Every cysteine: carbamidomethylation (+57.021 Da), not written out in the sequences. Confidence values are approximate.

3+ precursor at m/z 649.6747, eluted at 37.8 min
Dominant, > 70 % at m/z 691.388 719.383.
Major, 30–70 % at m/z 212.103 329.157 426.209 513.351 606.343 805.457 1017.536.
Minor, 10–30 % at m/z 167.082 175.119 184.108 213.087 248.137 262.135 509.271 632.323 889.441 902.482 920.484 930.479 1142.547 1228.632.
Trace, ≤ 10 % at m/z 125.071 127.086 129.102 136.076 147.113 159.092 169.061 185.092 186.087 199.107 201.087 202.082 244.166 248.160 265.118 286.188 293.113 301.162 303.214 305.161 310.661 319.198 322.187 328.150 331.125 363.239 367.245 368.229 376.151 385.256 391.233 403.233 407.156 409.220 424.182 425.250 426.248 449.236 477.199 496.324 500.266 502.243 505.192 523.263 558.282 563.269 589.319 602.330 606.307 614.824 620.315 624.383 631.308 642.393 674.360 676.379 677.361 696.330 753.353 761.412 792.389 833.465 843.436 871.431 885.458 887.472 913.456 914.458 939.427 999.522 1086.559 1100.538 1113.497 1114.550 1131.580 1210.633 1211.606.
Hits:
- [Carbamyl]-ERPPPVPNPDYEPIRK | 0.99
PTMs: carbamylation on the N-terminus
Precursor mass error: +0.6 ppm
Protein's organism: Homo sapiens
Labelled peaks:
* 719.383 = b6
* 691.388 = a6
* 1017.536 = y8
* 426.209 = b3
* 212.103 = internal PN
* 513.351 = y4
* 805.457 = y6
* 329.157 = b2
* 262.135 = b4++
* 930.479 = b8
* 509.271 = y8++
* 213.087 = internal PD
* 920.484 = y7
* 1228.632 = y10
* 902.482 = a8
* 184.108 = internal PN-CO
* 310.661 = b5++
* 642.393 = y5
* 1131.580 = y9
* 136.076 = immonium Y
* 1211.606 = y10-NH3
* 999.522 = y8-H2O
* 185.092 = internal PD-CO
* 391.233 = internal PPPV
* 505.192 = internal PDYE
* 424.182 = internal PNPD
* 614.824 = y10++
* 496.324 = y4-NH3
* 147.113 = y1
* 129.102 = y1-H2O
* 376.151 = internal PDY
* 403.233 = y6++
* 303.214 = y2
* 1114.550 = y9-NH3
* 500.266 = y8-H2O++
* 602.330 = internal PPPVPN
* 523.263 = b4
* 265.118 = internal YE-CO
* 624.383 = y5-H2O
* 606.307 = y10-NH3++
* 761.412 = y13++
* 913.456 = b8-NH3
* 293.113 = internal YE
* 301.162 = a2
* 367.245 = internal PIR
* 286.188 = y2-NH3
* 563.269 = b10-NH3++
* 620.315 = b5

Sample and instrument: Species: Homo sapiens. Experimental condition: clinical group: histologically normal; time: adult; material: CD4+ T cells; extract: basic reversed-phase peptide fractionation; method: basic reversed-phase fractionation, LTQ Orbitrap Elite; fraction: 19. Cleaved with trypsin. Fragmentation | HCD.